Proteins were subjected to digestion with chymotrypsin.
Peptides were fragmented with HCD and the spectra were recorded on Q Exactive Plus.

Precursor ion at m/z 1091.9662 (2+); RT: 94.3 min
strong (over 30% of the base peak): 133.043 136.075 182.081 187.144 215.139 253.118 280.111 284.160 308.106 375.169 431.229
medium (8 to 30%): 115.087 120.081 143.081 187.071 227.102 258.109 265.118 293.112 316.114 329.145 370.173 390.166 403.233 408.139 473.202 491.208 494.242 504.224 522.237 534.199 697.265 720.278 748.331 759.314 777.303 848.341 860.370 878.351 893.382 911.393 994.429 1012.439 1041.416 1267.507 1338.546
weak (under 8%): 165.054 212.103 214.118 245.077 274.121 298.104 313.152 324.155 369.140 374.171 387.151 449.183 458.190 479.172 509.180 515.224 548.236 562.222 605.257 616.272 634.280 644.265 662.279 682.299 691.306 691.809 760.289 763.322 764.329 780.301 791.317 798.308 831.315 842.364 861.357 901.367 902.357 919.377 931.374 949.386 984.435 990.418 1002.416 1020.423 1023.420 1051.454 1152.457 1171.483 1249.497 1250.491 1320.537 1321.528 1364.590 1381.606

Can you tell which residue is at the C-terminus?
Tyrosine, Y.

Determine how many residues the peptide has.
Residues: 19.

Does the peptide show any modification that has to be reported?
Yes, list carbamidomethylation on C3.

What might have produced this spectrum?
- TIC[Carbamidomethyl]FPEYTGPNTYEDAAAY (confidence 99%)

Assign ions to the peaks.
- 120.081: imm. F
- 133.043: imm. C(cam)
- 136.075: imm. Y
- 182.081: y1
- 187.144: a2
- 214.118: int. AAA
- 215.139: b2
- 253.118: y2
- 258.109: int. DAA
- 298.104: int. EDA-H2O
- 313.152: int. PNT
- 316.114: int. EDA
- 324.155: y3
- 329.145: int. DAAA
- 370.173: int. TGPN
- 374.171: int. FPE
- 375.169: b3
- 387.151: int. EDAA
- 390.166: int. PEY
- 408.139: int. YED
- 494.242: a4
- 504.224: b4-H2O
- 522.237: b4
- 534.199: int. C[Carbamidomethyl]FPE
- 548.236: int. PEYTG
- 605.257: int. PNTYE
- 720.278: int. PNTYED
- 748.331: b6
- 893.382: b7-H2O
- 911.393: b7
- 994.429: b8-H2O
- 1012.439: b8
- 1051.454: b9-H2O
- 1171.483: y11
- 1364.590: b12-NH3
- 1381.606: b12

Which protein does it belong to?
Guanine nucleotide-binding protein G(o) subunit alpha (GNAO1, P09471), residues 285 to 303.

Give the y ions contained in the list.
y1, y2, y3 and y11.

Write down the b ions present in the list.
b2, b3, b4, b6, b7, b8 and b12.